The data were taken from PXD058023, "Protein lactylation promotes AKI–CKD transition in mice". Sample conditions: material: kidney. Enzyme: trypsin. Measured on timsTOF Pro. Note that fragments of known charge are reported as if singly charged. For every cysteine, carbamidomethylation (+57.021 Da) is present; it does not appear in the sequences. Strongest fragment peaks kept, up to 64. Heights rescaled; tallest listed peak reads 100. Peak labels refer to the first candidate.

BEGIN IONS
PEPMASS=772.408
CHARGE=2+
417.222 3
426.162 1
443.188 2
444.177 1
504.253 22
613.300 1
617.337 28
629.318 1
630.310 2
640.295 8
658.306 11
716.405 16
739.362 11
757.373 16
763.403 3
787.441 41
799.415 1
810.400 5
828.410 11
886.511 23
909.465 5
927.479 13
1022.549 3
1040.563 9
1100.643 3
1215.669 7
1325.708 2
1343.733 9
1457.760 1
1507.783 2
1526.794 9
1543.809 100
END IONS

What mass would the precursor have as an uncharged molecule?
1542.801 Da, i.e. (m/z − 1.00728) × 2.

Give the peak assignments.
* 417.222 = y(3)
* 504.253 = y(4)
* 617.337 = y(5)
* 716.405 = y(6)
* 787.441 = y(7)
* 886.511 = y(8)
* 1100.643 = y(9)
* 1215.669 = y(10)
* 1343.733 = y(11)
* 444.177 = b(4)
* 658.306 = b(5)
* 757.373 = b(6)
* 828.410 = b(7)
* 927.479 = b(8)
* 1040.563 = b(9)
* 1325.708 = y(11)-H2O
* 426.162 = b(4)-H2O
* 640.295 = b(5)-H2O
* 739.362 = b(6)-H2O
* 810.400 = b(7)-H2O
* 909.465 = b(8)-H2O
* 1022.549 = b(9)-H2O
* 630.310 = a(5)
* 763.403 = precursor-H2O++
* 1543.809 = precursor

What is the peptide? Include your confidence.
EAQDK[+86.0368]VAVLSQNR
Probability correct: 0.90

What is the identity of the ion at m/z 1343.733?
You are looking at y(11) at m/z 1343.733, which corresponds to the last 11 residues (QDKVAVLSQNR), charge 1+.